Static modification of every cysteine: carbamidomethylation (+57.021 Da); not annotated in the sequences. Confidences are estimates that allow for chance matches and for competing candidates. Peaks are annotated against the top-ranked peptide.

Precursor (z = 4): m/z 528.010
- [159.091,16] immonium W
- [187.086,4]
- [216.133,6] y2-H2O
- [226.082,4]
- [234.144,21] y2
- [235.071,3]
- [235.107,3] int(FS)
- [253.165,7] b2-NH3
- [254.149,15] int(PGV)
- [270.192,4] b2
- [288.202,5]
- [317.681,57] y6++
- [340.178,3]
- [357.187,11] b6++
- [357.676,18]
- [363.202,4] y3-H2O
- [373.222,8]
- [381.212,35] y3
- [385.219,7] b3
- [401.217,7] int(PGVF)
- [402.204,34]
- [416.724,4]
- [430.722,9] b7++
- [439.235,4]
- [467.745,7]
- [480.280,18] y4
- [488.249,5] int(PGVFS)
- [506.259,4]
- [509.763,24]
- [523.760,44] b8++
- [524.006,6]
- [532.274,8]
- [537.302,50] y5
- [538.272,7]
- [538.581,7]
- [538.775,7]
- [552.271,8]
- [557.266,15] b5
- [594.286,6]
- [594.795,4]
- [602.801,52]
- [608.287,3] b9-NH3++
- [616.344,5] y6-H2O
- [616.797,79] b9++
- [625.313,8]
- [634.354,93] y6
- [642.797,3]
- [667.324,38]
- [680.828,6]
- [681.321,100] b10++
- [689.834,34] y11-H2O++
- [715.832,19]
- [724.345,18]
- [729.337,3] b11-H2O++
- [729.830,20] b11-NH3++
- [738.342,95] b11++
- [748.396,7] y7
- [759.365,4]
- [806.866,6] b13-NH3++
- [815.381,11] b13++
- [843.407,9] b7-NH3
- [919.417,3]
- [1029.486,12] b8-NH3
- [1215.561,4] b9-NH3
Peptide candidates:
#1 LRDGDRFWWENPGVFSK (confidence 0.99)
Modified residues: none
Elemental formula: C98H137N27O26
Calculated mass: 2108.0228 Da
Explained intensity: 72%
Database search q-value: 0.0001
Source protein: Myeloperoxidase (Mpo, P11247)
Taxon: Mus musculus
Neutral mass: 2108.011 Da
Order not fixed by the main ion series: L1-R2, G4-D5, S16-K17

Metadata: Organism: Mus musculus. The sample: material: neutrophils; treatment: fMLP; bait GST-Rac1-G15A; extract: GST-Rac1-G15A pull-down, high-pH reversed-phase fractions. Proteolysis: trypsin. The mass spectrometer used was Orbitrap Fusion Lumos, with HCD as the fragmentation method.